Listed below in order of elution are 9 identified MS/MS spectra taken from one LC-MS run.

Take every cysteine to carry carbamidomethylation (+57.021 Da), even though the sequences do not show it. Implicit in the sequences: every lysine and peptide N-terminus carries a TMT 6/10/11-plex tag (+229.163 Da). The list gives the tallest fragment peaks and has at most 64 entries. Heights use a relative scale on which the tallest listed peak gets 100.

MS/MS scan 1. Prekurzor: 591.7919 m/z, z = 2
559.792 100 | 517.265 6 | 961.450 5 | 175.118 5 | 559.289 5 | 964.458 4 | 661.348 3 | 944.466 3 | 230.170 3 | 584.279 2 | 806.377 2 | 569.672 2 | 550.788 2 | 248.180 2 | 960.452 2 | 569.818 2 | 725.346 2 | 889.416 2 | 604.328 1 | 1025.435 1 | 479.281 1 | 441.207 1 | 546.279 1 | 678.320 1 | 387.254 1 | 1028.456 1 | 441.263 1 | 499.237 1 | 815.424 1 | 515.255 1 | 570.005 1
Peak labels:
175.118,y1
515.255,y5
678.320,y6
806.377,y7
725.346,b4
441.207,y4-NH3
441.263,b2-CH4SO
604.328,b3-CH4SO
661.348,b4-CH4SO
815.424,b6-CH4SO
944.466,b7-CH4SO
559.792,p-CH4SO++
230.170,intact tag
Proposed sequence: M[Oxidation]QYGPGER - 90%

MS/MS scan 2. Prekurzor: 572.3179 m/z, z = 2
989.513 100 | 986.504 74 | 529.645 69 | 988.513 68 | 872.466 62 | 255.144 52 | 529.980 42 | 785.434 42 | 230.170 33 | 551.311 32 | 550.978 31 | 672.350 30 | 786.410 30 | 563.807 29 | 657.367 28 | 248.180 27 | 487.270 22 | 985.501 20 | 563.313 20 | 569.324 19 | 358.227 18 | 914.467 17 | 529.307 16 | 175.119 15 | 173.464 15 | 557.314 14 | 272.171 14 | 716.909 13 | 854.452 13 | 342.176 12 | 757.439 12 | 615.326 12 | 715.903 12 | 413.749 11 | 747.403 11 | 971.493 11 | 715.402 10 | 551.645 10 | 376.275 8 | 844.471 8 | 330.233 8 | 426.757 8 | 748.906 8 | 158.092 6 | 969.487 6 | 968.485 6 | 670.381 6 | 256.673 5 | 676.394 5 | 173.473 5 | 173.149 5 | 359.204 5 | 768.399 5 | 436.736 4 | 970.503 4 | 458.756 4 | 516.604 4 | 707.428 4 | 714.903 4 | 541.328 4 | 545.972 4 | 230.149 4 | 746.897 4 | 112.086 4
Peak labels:
175.119,y1
272.171,y2
359.204,y3
529.307,y5
657.367,y6
786.410,y7
358.227,b1
487.270,b2
615.326,b3
672.350,b4
785.434,b5
872.466,b6
158.092,y1-NH3
255.144,y2-NH3
342.176,y3-NH3
854.452,b6-H2O
330.233,a1
757.439,a5
844.471,a6
563.313,p-H2O++
563.807,p-NH3++
112.086,imm R-NH3
230.170,intact tag
Proposed sequence: QEQGLSPR - 99%

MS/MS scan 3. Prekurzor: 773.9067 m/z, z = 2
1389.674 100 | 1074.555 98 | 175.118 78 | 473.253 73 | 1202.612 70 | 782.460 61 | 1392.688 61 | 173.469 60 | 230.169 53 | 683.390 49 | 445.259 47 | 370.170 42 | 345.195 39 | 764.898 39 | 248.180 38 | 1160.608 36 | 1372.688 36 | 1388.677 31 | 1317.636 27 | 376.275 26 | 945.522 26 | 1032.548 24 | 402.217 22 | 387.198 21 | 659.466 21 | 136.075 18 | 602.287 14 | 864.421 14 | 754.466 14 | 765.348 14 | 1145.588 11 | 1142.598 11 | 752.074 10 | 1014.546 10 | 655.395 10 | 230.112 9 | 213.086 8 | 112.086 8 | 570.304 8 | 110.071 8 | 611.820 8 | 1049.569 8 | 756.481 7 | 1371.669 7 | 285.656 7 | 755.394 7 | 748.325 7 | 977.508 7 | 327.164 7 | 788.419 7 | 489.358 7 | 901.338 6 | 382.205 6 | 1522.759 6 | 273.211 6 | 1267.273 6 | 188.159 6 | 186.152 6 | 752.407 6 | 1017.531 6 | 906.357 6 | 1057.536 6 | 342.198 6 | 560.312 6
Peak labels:
175.118,y1
387.198,y3
602.287,y5
765.348,y6
864.421,y7
977.508,y8
1074.555,y9
1145.588,y10
1202.612,y11
345.195,b1
402.217,b2
473.253,b3
570.304,b4
683.390,b5
782.460,b6
945.522,b7
1032.548,b8
1160.608,b9
1372.688,b11
370.170,y3-NH3
748.325,y6-NH3
1057.536,y9-NH3
1014.546,b8-H2O
1142.598,b9-H2O
445.259,a3
655.395,a5
754.466,a6
764.898,p-H2O++
213.086,internal PD
112.086,imm R-NH3
136.075,imm Y
230.169,intact tag
Proposed sequence: DGAPIVYSQPDR - 99%

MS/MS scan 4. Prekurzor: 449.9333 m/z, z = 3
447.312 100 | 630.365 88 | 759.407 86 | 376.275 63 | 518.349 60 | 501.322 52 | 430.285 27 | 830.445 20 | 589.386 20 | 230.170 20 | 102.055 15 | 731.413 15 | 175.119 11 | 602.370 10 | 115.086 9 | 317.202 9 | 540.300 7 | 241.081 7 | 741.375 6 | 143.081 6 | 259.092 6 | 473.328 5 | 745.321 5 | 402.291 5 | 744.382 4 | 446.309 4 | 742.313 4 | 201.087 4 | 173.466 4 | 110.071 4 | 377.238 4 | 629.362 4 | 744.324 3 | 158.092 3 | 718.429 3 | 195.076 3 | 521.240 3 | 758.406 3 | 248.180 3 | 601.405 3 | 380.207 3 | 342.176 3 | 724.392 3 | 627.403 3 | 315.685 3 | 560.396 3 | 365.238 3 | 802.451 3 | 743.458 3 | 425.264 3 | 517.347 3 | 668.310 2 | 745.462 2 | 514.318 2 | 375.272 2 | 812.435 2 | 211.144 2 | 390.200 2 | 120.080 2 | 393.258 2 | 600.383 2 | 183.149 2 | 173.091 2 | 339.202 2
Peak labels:
376.275,y1
447.312,y2
518.349,y3
589.386,y4
718.429,y5
317.202,b1
430.285,b2
501.322,b3
630.365,b4
759.407,b5
830.445,b6
812.435,b6-H2O
402.291,a2
473.328,a3
602.370,a4
731.413,a5
802.451,a6
115.086,internal AA-CO
143.081,internal AA
173.091,internal AE-CO
201.087,internal AE
241.081,internal EE-H2O
259.092,internal EE
102.055,imm E
230.170,intact tag
Proposed sequence: SIAEEAAAK - 99%

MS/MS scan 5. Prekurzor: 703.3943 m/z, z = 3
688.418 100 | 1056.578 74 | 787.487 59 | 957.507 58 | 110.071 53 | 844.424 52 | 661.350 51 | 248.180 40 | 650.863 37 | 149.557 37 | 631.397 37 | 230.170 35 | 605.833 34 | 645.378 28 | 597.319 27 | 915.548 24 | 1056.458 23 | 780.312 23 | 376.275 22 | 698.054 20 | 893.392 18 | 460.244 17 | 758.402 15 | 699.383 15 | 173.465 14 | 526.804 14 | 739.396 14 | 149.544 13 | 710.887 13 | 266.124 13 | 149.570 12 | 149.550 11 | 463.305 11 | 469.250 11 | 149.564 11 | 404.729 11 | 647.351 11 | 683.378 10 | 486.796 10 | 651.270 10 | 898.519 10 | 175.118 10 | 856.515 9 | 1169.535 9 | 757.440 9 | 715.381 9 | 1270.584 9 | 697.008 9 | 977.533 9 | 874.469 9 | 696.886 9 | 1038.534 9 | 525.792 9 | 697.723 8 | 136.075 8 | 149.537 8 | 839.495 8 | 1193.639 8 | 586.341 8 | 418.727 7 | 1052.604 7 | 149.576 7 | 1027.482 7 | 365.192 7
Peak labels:
376.275,y1
463.305,y2
631.397,y4
688.418,y5
787.487,y6
915.548,y7
1052.604,y8
526.804,y8++
586.341,b3
715.381,b4
844.424,b5
957.507,b6
1056.578,b7
1193.639,b8
597.319,b8++
661.350,b9++
710.887,b10++
739.396,b11++
898.519,y7-NH3
697.723,p-NH3+++
266.124,internal HQ
365.192,internal VHQ
110.071,imm H
230.170,intact tag
698.054,p-NH3+++ M+1
Proposed sequence: EVQEEIVHQVGPASK - 99%

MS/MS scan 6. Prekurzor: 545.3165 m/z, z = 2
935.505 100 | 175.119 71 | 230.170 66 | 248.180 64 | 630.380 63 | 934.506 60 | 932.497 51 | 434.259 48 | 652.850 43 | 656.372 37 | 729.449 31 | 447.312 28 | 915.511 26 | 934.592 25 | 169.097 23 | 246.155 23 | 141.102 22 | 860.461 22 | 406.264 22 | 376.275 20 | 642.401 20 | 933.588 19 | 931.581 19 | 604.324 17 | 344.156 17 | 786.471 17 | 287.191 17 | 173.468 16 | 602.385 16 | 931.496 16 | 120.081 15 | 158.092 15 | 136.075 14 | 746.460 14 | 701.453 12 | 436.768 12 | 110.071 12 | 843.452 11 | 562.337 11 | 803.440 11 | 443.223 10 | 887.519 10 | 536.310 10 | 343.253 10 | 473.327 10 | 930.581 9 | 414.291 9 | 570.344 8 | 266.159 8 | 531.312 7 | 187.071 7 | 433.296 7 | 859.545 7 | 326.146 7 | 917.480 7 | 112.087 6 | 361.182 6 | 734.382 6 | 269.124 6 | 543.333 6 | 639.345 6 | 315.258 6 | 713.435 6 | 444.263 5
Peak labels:
175.119,y1
361.182,y3
656.372,y6
803.440,y7
287.191,b1
434.259,b2
531.312,b3
630.380,b4
729.449,b5
786.471,b6
915.511,b7
158.092,y1-NH3
344.156,y3-NH3
443.223,y4-NH3
639.345,y6-NH3
406.264,a2
602.385,a4
701.453,a5
887.519,a7
536.310,p-H2O++
112.087,imm R-NH3
120.081,imm F
230.170,intact tag
Proposed sequence: GFPVVGER - 99%

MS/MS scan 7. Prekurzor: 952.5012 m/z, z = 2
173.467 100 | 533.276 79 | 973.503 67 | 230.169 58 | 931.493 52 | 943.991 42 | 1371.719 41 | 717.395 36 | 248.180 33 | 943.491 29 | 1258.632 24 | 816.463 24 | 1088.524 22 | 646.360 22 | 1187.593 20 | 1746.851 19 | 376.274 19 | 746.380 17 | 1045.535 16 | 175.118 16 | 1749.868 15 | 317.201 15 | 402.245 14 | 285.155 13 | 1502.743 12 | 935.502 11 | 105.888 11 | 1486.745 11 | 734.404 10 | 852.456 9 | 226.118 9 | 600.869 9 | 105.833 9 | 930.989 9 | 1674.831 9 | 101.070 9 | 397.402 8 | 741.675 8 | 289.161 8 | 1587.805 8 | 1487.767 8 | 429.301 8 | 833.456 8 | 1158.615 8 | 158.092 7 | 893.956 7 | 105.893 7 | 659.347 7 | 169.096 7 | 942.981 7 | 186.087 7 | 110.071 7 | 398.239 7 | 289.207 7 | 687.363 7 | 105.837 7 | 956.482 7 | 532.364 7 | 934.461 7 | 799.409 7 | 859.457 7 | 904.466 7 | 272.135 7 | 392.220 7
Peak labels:
175.118,y1
289.161,y3
402.245,y4
659.347,y7
746.380,y8
859.457,y9
973.503,y10
1088.524,y11
1187.593,y12
1258.632,y13
1371.719,y14
1486.745,y15
1587.805,y16
317.201,b1
533.276,b3
646.360,b4
717.395,b5
816.463,b6
931.493,b7
1045.535,b8
1158.615,b9
1502.743,b13
158.092,y1-NH3
272.135,y3-NH3
956.482,y10-NH3
289.207,a1
943.491,p-H2O++
943.991,p-NH3++
230.169,intact tag
Proposed sequence: STDLAVDNLSGAEIGGR - 99%

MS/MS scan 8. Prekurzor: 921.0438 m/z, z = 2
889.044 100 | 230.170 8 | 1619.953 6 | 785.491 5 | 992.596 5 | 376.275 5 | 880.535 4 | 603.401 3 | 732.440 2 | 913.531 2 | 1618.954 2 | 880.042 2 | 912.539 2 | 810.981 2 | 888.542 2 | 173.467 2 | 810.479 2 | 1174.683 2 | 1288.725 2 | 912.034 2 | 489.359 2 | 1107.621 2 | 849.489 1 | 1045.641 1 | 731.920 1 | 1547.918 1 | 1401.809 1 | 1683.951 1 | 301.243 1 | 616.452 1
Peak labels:
376.275,y1
489.359,y2
603.401,y3
732.440,y4
992.596,y6
1107.621,y7
849.489,b3
785.491,b3-CH4SO
1045.641,b5-CH4SO
1174.683,b6-CH4SO
1288.725,b7-CH4SO
1401.809,b8-CH4SO
889.044,p-CH4SO++
912.034,p-H2O++
230.170,intact tag
912.539,p-H2O++ M+1
Proposed sequence: M[Oxidation]KDFIENLK - 90%

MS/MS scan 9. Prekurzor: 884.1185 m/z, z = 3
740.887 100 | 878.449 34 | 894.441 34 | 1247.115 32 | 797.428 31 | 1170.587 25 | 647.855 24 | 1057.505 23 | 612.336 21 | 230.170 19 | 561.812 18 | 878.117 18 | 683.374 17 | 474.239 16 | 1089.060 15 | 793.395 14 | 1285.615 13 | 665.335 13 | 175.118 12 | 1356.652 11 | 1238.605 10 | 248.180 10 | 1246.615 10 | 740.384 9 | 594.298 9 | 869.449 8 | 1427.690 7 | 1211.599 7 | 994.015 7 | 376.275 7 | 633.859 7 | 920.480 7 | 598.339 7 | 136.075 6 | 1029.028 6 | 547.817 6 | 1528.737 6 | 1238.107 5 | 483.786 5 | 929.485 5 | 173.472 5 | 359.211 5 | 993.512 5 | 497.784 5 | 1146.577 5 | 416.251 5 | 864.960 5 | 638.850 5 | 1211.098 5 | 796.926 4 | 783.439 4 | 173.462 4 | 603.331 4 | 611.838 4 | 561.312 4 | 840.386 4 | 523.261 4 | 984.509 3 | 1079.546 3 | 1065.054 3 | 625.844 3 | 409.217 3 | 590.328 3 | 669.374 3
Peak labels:
175.118,y1
409.217,y3
523.261,y4
594.298,y5
665.335,y6
793.395,y7
894.441,y8
1057.505,y9
1170.587,y10
1285.615,y11
1356.652,y12
1427.690,y13
1528.737,y14
1089.060,y17++
1146.577,y18++
359.211,b1
474.239,b2
416.251,b3++
497.784,b4++
561.812,b5++
612.336,b6++
647.855,b7++
683.374,b8++
740.887,b9++
797.428,b10++
929.485,b12++
993.512,b13++
1029.028,b14++
603.331,b6-H2O++
638.850,b7-H2O++
920.480,b12-H2O++
984.509,b13-H2O++
878.117,p-H2O+++
878.449,p-NH3+++
136.075,imm Y
230.170,intact tag
994.015,b13++ M+1
Proposed sequence: EDKYQTAADLYTQAANAYR - 99%

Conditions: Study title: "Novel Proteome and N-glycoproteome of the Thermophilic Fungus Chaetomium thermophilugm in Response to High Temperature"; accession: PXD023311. Species: Thermochaetoides thermophila. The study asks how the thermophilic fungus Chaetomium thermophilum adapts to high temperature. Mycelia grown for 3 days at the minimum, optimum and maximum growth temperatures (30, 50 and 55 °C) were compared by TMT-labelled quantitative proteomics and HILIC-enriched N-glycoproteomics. Sample details: strain: CGMCC 3.17990; material: mycelium; medium: CCM medium; time: 3 days growth; temperature: 30, 50 and 55 °C mixed in one TMT set; fraction: 9. The digesting enzyme was trypsin. Spectra were acquired by HCD fragmentation; the instrument was Q Exactive Plus.